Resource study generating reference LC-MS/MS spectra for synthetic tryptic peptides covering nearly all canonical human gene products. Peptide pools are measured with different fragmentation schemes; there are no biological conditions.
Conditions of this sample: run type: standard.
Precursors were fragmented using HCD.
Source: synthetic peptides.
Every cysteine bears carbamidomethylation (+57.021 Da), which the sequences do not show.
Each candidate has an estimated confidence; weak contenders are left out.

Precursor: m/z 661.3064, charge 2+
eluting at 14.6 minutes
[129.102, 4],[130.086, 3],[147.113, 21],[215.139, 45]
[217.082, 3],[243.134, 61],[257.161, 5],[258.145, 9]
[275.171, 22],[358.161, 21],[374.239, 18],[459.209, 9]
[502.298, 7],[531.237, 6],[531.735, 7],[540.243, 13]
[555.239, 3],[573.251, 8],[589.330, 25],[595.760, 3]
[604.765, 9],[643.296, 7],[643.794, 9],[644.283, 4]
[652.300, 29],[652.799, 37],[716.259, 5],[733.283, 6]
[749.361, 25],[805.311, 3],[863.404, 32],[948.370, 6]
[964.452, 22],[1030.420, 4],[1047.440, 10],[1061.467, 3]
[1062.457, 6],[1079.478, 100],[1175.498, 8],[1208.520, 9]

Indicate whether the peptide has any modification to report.
The answer is no.

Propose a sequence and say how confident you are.
LEDTNCSQVQK (high, 99%)

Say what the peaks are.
{"129.102": "y1-H2O", "130.086": "y1-NH3", "147.113": "y1", "215.139": "a2", "217.082": "DT internal", "243.134": "b2", "257.161": "y2-H2O", "258.145": "y2-NH3", "275.171": "y2", "358.161": "b3", "374.239": "y3", "459.209": "b4", "502.298": "y4", "531.237": "y9-H2O++", "531.735": "y9-NH3++", "540.243": "y9++", "555.239": "b5-H2O", "573.251": "b5", "589.330": "y5", "595.760": "y10-H2O++", "604.765": "y10++", "652.300": "parent-H2O++", "652.799": "parent-NH3++", "716.259": "b6-NH3", "733.283": "b6", "749.361": "y6", "863.404": "y7", "948.370": "b8", "964.452": "y8", "1030.420": "b9-NH3", "1047.440": "b9", "1061.467": "y9-H2O", "1062.457": "y9-NH3", "1079.478": "y9", "1175.498": "b10", "1208.520": "y10"}

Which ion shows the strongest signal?
That's y9 at m/z 1079.478, in other words the last 9 residues (DTNCSQVQK), charge 1+.